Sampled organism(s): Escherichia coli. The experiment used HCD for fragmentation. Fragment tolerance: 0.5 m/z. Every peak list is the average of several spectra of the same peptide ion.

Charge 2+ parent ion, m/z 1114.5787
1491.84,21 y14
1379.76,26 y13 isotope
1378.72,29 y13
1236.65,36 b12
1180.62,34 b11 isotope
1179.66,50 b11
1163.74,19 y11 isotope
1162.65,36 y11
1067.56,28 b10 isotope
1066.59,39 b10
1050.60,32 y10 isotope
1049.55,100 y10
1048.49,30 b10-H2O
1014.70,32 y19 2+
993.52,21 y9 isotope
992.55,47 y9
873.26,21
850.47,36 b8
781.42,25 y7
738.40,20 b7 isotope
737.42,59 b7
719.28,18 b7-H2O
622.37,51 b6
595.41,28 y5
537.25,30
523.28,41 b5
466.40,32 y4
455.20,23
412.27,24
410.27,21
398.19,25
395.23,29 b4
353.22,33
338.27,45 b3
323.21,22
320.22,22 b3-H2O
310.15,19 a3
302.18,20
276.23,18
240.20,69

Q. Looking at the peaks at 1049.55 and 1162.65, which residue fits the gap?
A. A difference of 113.10 is observed; it matches leucine or isoleucine (L/I), residue mass 113.08.

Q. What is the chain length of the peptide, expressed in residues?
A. Peptide length = 21 residues.

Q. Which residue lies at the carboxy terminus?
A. K = lysine.

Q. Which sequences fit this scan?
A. ISHGQVDLSELGPNADEL[Label:13C(6)]LSK
Confidence: 99%

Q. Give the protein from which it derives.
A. Glutamine--fructose-6-phosphate aminotransferase [isomerizing] (glmS, P17169), residues 272 to 292.

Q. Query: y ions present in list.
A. y4, y5, y7, y9, y10, y11, y13, y14 and y19.